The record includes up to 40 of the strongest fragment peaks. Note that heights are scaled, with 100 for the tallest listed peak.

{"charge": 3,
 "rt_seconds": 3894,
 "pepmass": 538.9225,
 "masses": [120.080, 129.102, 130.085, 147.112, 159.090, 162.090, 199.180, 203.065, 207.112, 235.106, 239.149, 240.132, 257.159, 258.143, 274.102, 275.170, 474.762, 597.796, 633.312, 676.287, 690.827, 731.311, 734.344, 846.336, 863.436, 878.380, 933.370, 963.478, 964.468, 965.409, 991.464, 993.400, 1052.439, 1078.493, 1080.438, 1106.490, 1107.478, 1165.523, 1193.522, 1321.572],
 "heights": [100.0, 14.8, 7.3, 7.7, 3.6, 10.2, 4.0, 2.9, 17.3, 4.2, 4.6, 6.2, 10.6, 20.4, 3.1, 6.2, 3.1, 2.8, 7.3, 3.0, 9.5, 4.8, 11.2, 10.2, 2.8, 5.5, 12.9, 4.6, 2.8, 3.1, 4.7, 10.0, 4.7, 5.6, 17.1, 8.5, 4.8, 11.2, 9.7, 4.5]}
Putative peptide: FSDAMDRQEFIQK, probability 0.99
Mods: none; Molecular formula: C70H107N19O23S; Calculated mass: 1613.7508 Da; Precursor mass error: -3.2 ppm; Matched intensity: 65%; Backbone bonds with an ion: 8 of 12; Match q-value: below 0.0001; Protein: DUOX (MEDL_49121, A0A8S3TS27); Taxon: Mytilus edulis; Precursor neutral mass: 1613.746 Da; Order taken from the database: M5-D6, R7-E9, F10-I11
Fragment assignments:
ion	m/z
imm F	120.080
y2-NH3	258.143
a2	207.112
b9	1080.438
y1-H2O	129.102
y12++	734.344
y2-H2O	257.159
y11++	690.827
y1	147.112
y1-NH3	130.085
y10++	633.312
y2	275.170
a9	1052.439
b2	235.106
int SDA	274.102
y7++	474.762
int SD	203.065
y9++	597.796

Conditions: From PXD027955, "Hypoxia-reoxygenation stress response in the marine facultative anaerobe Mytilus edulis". Organism(s): Mytilus edulis. Sample conditions: material: digestive gland mitochondria; extract: phosphoprotein enrichment; treatment: normoxic control. The digesting enzyme was trypsin. The instrument was Q Exactive.